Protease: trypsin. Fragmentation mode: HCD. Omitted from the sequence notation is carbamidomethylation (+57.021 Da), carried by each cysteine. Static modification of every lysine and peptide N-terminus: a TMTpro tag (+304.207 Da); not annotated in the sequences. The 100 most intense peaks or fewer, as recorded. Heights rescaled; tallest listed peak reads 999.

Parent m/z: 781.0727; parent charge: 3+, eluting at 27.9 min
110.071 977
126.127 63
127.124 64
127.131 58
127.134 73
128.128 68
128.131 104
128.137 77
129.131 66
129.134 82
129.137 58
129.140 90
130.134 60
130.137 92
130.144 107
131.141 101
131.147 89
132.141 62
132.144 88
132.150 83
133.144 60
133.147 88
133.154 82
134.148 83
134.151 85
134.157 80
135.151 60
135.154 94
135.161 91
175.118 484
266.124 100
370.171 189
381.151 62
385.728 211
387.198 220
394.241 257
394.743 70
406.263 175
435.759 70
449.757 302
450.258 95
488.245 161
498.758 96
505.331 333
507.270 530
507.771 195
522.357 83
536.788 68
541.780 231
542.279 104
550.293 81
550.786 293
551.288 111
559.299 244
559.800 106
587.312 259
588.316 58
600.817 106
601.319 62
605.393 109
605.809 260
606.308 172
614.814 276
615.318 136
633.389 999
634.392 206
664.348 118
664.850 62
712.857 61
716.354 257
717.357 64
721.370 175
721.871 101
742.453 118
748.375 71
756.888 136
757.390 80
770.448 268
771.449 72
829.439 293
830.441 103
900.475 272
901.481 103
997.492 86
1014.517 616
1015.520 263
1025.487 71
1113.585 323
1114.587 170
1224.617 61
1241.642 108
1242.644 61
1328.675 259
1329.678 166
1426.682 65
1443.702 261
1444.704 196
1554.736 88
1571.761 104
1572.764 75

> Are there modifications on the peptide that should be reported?
No, none to report.

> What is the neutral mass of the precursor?
2340.196 Da = 3 × (m/z − 1.00728).

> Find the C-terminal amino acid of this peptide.
R, arginine.

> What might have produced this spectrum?
TVQHQDSQVNALEVTPDR (confidence 0.99)

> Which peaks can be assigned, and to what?
ion	m/z
y1	175.118
y3	387.198
y4	488.245
y5	587.312
y6	716.354
y7	829.439
y8	900.475
y9	1014.517
y10	1113.585
y11	1241.642
y12	1328.675
y13	1443.702
y14	1571.761
b1	406.263
b2	505.331
b3	633.389
b4	770.448
b4++	385.728
b5++	449.757
b6++	507.270
b7++	550.786
b8++	614.814
b9++	664.348
b10++	721.370
b11++	756.888
y3-NH3	370.171
y9-NH3	997.492
y11-NH3	1224.617
y13-NH3	1426.682
y14-NH3	1554.736
b6-NH3++	498.758
b7-H2O++	541.780
b8-H2O++	605.809
b10-NH3++	712.857
b11-NH3++	748.375
a3	605.393
a4	742.453
int QH	266.124
int HQD	381.151
Imm-H	110.071
reporter ion	126.127
reporter ion	127.124
reporter ion	127.131
reporter ion	127.134
reporter ion	128.128
reporter ion	128.131
reporter ion	128.137
reporter ion	129.131
reporter ion	129.134
reporter ion	129.137
reporter ion	129.140
reporter ion	130.134
reporter ion	130.137
reporter ion	130.144
reporter ion	131.141
reporter ion	131.147
reporter ion	132.141
reporter ion	132.144
reporter ion	132.150
reporter ion	133.144
reporter ion	133.147
reporter ion	133.154
reporter ion	134.148
reporter ion	134.151
reporter ion	134.157
reporter ion	135.151
reporter ion	135.154
reporter ion	135.161
b5++ M+1	450.258
b6++ M+1	507.771
b7-H2O++ M+1	542.279
b7++ M+1	551.288
y5 M+1	588.316
b8-H2O++ M+1	606.308
b8++ M+1	615.318
b3 M+1	634.392
b9++ M+1	664.850
y6 M+1	717.357
b10++ M+1	721.871
b11++ M+1	757.390
b4 M+1	771.449
y7 M+1	830.441
y8 M+1	901.481
y9 M+1	1015.520
y10 M+1	1114.587
y11 M+1	1242.644
y12 M+1	1329.678
y13 M+1	1444.704
y14 M+1	1572.764